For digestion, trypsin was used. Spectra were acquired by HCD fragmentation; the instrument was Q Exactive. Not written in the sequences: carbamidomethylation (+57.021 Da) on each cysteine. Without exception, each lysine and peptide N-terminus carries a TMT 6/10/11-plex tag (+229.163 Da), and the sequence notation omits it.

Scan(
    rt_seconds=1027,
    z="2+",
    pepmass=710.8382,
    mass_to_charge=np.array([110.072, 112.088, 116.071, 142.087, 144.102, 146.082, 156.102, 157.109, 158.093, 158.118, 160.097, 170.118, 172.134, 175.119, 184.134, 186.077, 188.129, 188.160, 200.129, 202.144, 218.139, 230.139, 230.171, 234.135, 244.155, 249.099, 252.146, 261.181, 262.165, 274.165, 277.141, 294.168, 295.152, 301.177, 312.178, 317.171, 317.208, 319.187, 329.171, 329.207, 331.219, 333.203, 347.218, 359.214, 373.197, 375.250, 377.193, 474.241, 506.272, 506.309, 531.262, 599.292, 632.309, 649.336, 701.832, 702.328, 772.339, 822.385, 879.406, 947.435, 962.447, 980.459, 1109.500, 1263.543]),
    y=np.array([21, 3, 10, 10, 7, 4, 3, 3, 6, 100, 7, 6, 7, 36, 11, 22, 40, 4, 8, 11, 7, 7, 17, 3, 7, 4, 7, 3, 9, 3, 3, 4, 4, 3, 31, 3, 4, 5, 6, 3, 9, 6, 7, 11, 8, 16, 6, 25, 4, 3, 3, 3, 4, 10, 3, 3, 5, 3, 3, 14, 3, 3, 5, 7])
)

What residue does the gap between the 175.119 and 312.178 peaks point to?
The match is histidine (H): gap 137.059, residue mass 137.059.

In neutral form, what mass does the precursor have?
1419.662 Da = 2 × (m/z − 1.00728).

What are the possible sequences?
EDGTW[+3.9949]GTEHR, strong, 90%

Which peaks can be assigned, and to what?
110.072,H immonium
112.088,R-NH3 immonium
157.109,y1-H2O
158.093,y1-NH3
175.119,y1
230.171,tag ion
294.168,y2-H2O
295.152,y2-NH3
312.178,y2
331.219,a1
359.214,b1
474.241,b2
531.262,b3
599.292,y5
632.309,b4
701.832,parent-H2O++
702.328,parent-NH3++
772.339,y6-NH3
822.385,b5
879.406,b6
947.435,y8
962.447,b7-H2O
980.459,b7
1109.500,b8